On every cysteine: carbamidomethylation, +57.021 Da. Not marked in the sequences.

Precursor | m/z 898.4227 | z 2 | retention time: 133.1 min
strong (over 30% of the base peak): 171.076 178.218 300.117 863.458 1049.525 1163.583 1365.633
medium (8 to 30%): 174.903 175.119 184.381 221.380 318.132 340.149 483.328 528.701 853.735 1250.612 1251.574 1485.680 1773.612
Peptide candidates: {"STELDSNWNWFQLR": "almost certain, 99%"}
Formula: C81H114N22O25 | Monoisotopic mass: 1794.8325 Da | Intensity explained: 49% | Backbone bonds with an ion: 7 of 13 | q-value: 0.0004 | Protein: ADP-ribosylation factor GTPase-activating protein 2 (ARFGAP2, Q8N6H7) | Location: 65-78 | Precursor neutral mass: 1794.831 Da
Peak assignments: 171.076 is b2-18; 175.119 is y1; 300.117 is b3-18; 318.132 is b3; 863.458 is y6; 1049.525 is y7; 1163.583 is y8; 1250.612 is y9; 1365.633 is y10

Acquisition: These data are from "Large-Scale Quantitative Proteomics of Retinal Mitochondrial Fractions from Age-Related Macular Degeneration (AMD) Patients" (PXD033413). The sample derives from Homo sapiens. The peptides result from digestion with trypsin. Instrument used: Orbitrap Fusion Lumos.